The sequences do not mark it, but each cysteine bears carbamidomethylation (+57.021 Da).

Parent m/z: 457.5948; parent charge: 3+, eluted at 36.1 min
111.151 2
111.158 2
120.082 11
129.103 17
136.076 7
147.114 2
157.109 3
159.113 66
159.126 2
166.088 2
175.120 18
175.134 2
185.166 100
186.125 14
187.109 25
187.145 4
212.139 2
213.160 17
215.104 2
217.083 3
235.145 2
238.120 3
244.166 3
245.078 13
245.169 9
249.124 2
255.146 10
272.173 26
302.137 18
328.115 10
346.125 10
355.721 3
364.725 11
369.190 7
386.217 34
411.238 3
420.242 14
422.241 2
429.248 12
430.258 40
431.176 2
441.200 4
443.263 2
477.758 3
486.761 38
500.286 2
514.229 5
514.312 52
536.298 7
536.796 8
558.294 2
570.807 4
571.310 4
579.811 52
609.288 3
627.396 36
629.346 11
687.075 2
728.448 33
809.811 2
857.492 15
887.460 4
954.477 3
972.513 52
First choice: IVSVDETIKNPR (secure)
Modifications: none
Precursor mass error: +4.4 ppm
Share of listed intensity explained: 82%
Bond coverage: 11 of 11
Protein match: T-complex protein 1 subunit eta (CCT7, Q99832)
Position in protein: 513-524
Organism: Homo sapiens
Residues the ladder does not order: none
Fragment ions:
y1 175.120
y2 272.173
y3 386.217
y4 514.312
y5 627.396
y6 728.448
y6^2 364.725
y7 857.492
y7^2 429.248
y8 972.513
y8^2 486.761
y9^2 536.298
y10^2 579.811
y11^2 629.346
b2 213.160
y1-18 157.109
y2-17 255.146
y3-17 369.190
y6-18^2 355.721
y7-18^2 420.242
y8-18^2 477.758
y10-18^2 570.807
a2 185.166
int. VS-28 159.113
int. VS 187.109
int. VD 215.104
int. DE-28 217.083
int. DE 245.078
int. SVD 302.137
int. DET-18 328.115
int. DET 346.125
int. SVDE 431.176
y9^2 M+1 536.796
y10-18^2 M+1 571.310

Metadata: Sample origin: Homo sapiens. Fragmentation method: HCD.